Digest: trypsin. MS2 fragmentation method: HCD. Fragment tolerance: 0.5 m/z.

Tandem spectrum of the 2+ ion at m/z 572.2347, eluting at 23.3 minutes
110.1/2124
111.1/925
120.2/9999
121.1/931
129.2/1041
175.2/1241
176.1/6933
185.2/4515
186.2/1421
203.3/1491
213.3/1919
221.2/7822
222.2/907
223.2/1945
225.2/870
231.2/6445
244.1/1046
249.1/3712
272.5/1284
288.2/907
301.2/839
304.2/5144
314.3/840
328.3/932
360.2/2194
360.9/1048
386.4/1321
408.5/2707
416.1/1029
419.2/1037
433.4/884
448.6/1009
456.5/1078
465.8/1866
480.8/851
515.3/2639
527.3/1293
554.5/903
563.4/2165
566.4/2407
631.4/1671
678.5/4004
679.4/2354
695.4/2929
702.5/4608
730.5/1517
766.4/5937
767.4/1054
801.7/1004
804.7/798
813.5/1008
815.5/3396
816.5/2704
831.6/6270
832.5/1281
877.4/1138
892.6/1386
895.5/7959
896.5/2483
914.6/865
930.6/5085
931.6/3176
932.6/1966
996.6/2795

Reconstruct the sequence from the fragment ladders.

The 2+ precursor ion, m/z 572.2347, has neutral mass 1142.455 Da.

The y series is read from the C-terminus and starts from water plus a proton (19.018):
y1 175.2: +156.2 = R
y2 304.2: +129.0 = E
y3 419.2: +115.0 = D
y4 566.4: +147.2 = maybe F, or M(+15.99)
y5 695.4: +129.0 = E
y6 766.4: +71.0 = A
y7 895.5: +129.1 = E
y8 996.6: +101.1 = T
From the final y ion to the whole peptide (MH+): 146.9 = F

What the steps support is FTEAE{147.2}DER; they leave the rest open.

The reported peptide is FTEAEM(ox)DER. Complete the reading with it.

147.2 = M(ox) (calculated 147.035)
Total: 1142.455 Da calculated, 1142.455 Da from the precursor.

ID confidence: secure
Assigned peaks:
mz,ion
895.5,y7
221.2,a2
231.2,b2-H2O
766.4,y6
304.2,y2
249.1,b2
695.4,y5
996.6,y8
896.5,y7 isotope
566.4,y4
360.2,b3-H2O
563.4,prec-H2O^2
175.2,y1
767.4,y6 isotope
419.2,y3